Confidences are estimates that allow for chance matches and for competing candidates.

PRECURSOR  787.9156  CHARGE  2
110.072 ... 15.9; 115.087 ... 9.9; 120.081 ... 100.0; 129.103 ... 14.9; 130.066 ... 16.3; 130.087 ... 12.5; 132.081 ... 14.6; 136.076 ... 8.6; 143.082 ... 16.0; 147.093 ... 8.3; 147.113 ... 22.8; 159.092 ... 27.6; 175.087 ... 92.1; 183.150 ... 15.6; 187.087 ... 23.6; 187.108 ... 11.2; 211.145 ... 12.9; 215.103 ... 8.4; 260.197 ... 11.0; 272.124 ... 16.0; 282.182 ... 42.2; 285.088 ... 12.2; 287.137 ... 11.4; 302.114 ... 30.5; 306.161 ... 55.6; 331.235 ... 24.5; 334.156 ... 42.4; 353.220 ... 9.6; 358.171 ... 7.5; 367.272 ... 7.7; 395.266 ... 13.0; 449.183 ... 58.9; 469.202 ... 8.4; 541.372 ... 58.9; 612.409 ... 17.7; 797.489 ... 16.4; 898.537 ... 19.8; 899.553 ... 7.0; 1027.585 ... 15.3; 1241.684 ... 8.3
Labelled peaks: immonium F 120.081 | y1-H2O 129.103 | y1-NH3 130.087 | y1 147.113 | immonium W 159.092 | internal PI-CO 183.150 | internal DV-CO 187.108 | internal PI 211.145 | internal DV 215.103 | y2 260.197 | internal API 282.182 | internal TGQ 287.137 | internal WD 302.114 | a2 306.161 | y3 331.235 | b2 334.156 | internal APIA 353.220 | internal TGQA 358.171 | internal PIAI 395.266 | b3 449.183 | y5 541.372 | y6 612.409 | y8 797.489 | y9 898.537 | y10 1027.585 | y12 1241.684
Likeliest peptide: FWDVETGQAPIAIK
Match confidence: very high
Molecular formula: C74H111N17O21
Calculated mass: 1573.8140 Da
Explained intensity: 72%
Source protein: Coronin (crn, Q7RXM4)
Residues: 164-177
Measured neutral mass: 1573.817 Da
Order not fixed by the main ion series: F1-W2, G7-Q8, P10-I11

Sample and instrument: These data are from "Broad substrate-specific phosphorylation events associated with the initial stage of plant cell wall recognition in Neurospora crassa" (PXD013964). Organism of origin: Neurospora crassa. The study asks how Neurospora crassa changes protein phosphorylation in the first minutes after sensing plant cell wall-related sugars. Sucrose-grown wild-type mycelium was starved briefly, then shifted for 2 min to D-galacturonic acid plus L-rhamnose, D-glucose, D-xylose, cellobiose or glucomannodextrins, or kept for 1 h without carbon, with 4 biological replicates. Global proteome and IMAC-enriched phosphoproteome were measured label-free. Protein cleavage by trypsin. The instrument used was Q Exactive.